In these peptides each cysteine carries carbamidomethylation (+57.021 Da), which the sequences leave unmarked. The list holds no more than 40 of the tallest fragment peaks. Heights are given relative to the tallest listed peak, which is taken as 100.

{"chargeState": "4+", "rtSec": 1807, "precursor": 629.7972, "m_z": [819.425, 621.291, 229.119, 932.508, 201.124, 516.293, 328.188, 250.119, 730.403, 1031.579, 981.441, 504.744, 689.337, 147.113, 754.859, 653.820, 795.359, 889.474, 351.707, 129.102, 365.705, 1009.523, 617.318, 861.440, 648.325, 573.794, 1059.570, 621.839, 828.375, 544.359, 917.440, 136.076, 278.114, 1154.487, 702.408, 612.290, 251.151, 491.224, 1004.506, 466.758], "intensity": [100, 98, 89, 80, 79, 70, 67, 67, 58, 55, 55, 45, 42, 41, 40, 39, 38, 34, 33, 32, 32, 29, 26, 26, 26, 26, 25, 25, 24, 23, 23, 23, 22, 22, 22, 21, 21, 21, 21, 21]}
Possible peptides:
  HVHVSGLMM[Oxidation]MASNTDDTEQIRK (0.90)
Mods: oxidation on M9
Elemental formula: C102H170N32O36S3
Calculated monoisotopic mass: 2515.1618 Da
Backbone bonds with an ion: 10 of 21
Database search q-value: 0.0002
Observed mass: 2515.160 Da
Order not fixed by the main ion series: H1-G6, S12-T14, D16-E18, Q19-R21
Assignments: y_1-H2O at 129.10 | y_1 at 147.11 | b_7++ at 365.71 | b_9++ at 504.74 | y_4 at 544.36 | b_6 at 617.32 | y_11++ at 653.82 | y_12++ at 689.34 | a_7 at 702.41 | b_7 at 730.40 | y_13++ at 754.86 | y_14++ at 828.38 | b_8 at 861.44 | y_7 at 889.47 | y_8 at 1004.51

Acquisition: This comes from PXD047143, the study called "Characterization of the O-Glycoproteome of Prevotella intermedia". Source species: Prevotella intermedia ATCC 25611 = DSM 20706. Experimental condition: strain: ATCC 25611. Protease used: trypsin. Instrument and fragmentation method: Orbitrap Fusion Lumos, HCD.